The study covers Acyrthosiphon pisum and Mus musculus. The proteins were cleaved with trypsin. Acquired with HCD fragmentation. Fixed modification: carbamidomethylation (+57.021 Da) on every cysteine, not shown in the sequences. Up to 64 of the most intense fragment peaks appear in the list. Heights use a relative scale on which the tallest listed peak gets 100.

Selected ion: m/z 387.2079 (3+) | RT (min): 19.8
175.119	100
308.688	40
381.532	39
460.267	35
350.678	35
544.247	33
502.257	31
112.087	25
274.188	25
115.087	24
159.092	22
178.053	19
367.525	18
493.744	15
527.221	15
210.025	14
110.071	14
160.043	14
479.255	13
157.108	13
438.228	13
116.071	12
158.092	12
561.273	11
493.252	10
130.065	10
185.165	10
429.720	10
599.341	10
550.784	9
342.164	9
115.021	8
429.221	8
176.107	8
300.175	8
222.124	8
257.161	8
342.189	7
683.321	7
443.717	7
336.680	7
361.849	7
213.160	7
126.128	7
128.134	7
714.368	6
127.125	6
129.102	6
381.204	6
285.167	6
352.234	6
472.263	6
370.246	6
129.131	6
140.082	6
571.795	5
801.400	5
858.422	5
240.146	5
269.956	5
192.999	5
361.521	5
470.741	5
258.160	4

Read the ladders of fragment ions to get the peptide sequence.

Precursor (3+) at m/z 387.2079: neutral mass 1158.602 Da.

y series, read from the C-terminus, starting from water plus a proton (19.018):
y1 175.119: +156.101 = R
y2 274.188: +99.069 = V
y3 460.267: +186.079 = W
From the last y ion to the whole peptide (MH+): 699.34 = an open gap

The b series goes from the N-terminus, and its starting value is a proton (1.007):
b2 285.167: +284.160 = a gap (could be Q + R, in either order)
b3 342.189: +57.022 = G
b4 429.221: +87.032 = S
b5 544.247: +115.026 = D

Between the cleavages of b 544.247 and y 460.267, by the precursor mass: 156.10 = R

The steps fix [284.160 Da]GSDRWVR, where a mass stands for residues that they leave open.

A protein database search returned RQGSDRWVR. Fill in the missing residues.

284.160: RQ, 284.160 by calculation
The whole peptide comes to 1158.601 Da, against 1158.602 measured.

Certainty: 99%
Peaks accounted for: y1 = 175.119, y4(2+) = 308.688, parent-17(3+) = 381.532, y3 = 460.267, b6(2+) = 350.678, b5 = 544.247, y8(2+) = 502.257, Imm-R-17 = 112.087, y2 = 274.188, Imm-W = 159.092, y8-17(2+) = 493.744, b5-17 = 527.221, y1-18 = 157.108, y7(2+) = 438.228, y1-17 = 158.092, b8(2+) = 493.252, y4-17 = 599.341, b6-17(2+) = 342.164, b4 = 429.221, y4-17(2+) = 300.175, y3-17(2+) = 222.124, y2-17 = 257.161, b3 = 342.189, b6-17 = 683.321, b7(2+) = 443.717, y5-17 = 714.368, parent-18(3+) = 381.204, b2 = 285.167, y6-17 = 801.400, y7-17 = 858.422